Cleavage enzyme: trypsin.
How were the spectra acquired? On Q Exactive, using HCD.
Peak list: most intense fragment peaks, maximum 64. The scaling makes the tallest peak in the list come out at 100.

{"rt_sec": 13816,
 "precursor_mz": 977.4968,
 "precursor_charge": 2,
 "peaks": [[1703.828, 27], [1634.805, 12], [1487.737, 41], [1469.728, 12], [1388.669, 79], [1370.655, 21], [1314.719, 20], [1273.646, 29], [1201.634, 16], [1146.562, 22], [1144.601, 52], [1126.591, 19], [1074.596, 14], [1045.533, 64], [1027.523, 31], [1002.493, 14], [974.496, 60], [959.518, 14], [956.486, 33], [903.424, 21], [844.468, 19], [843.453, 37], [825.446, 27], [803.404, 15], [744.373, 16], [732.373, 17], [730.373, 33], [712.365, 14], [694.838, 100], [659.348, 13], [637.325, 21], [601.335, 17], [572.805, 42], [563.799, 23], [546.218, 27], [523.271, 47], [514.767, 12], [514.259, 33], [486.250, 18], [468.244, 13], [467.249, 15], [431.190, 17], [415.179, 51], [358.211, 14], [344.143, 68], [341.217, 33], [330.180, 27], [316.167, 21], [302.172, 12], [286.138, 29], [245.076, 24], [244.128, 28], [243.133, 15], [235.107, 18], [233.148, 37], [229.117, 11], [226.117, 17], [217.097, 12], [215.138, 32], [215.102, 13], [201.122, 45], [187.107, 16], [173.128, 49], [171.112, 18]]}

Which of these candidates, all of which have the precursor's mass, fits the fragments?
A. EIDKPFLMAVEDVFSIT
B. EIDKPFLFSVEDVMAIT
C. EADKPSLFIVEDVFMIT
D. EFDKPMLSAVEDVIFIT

The answer is A.

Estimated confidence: almost certain, 99%
Peak labels: b12^2 = 694.838 | b12 = 1388.669 | internal VED = 344.143 | b9 = 1045.533 | b8 = 974.496 | b10 = 1144.601 | internal AVED = 415.179 | internal SI-CO = 173.128 | b9^2 = 523.271 | internal SI = 201.122 | b10^2 = 572.805 | b13 = 1487.737 | y2 = 233.148 | b7 = 843.453 | b6 = 730.373 | b8-H2O = 956.486 | a2 = 215.138 | b9-H2O = 1027.523 | b11 = 1273.646 | internal DK = 244.128 | b15-H2O = 1703.828 | b7-H2O = 825.446 | internal ED = 245.076 | b10-H2O^2 = 563.799 | b11^2 = 637.325 | b12-H2O = 1370.655 | internal LMA = 316.167 | b10-H2O = 1126.591 | internal AV = 171.112 | b4 = 486.250 | internal FS = 235.107 | internal DV-CO = 187.107 | b13^2 = 744.373 | y4 = 467.249 | b2 = 243.133 | internal PFL = 358.211 | b6-H2O = 712.365 | internal DV = 215.102 | b4-H2O = 468.244 | b14 = 1634.805 | y3-H2O = 302.172 | internal FS-H2O = 217.097 | b13-H2O = 1469.728 | internal ID = 229.117